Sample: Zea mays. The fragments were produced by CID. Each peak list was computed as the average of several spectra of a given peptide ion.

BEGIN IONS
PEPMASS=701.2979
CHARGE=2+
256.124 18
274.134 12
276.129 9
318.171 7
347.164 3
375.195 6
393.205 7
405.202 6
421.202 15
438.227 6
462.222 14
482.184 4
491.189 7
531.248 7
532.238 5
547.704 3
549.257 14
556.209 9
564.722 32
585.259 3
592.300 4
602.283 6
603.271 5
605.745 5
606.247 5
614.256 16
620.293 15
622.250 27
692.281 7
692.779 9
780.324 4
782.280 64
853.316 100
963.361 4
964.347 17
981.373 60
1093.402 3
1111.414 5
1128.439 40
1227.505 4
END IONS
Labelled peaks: 853.32 -> y9; 782.28 -> y8; 981.37 -> y10; 1128.44 -> y11; 564.72 -> y11++; 622.25 -> y7; 256.12 -> b3-H2O; 964.35 -> y10-NH3; 614.26 -> y12++; 620.29 -> b6; 421.20 -> b4; 462.22 -> y6; 549.26 -> b5; 274.13 -> b3; 276.13 -> internal FQ; 692.78 -> precursor-NH3++; 556.21 -> y11-NH3++; 692.28 -> precursor-H2O++; 531.25 -> b5-H2O; 393.21 -> a4; 318.17 -> y4; 491.19 -> y10++; 602.28 -> b6-H2O; 405.20 -> y5; 375.20 -> internal VFQ; 606.25 -> y12-NH3++ isotope; 605.75 -> y12-NH3++; 1111.41 -> y11-NH3; 603.27 -> b6-NH3; 482.18 -> y10-H2O++; 1227.51 -> y12; 780.32 -> b7; 963.36 -> y10-H2O; 592.30 -> a6; 347.16 -> internal FQA
Call: SSVFQAC[+57.0215]C[+57.0215]GSGGGK (prob. 0.99)
Mods: carbamidomethylation on C7 and carbamidomethylation on C8
Formula: C55H88N18O21S2
Bonds covered: 9 of 13
Residues whose order the peaks leave open: G11-K14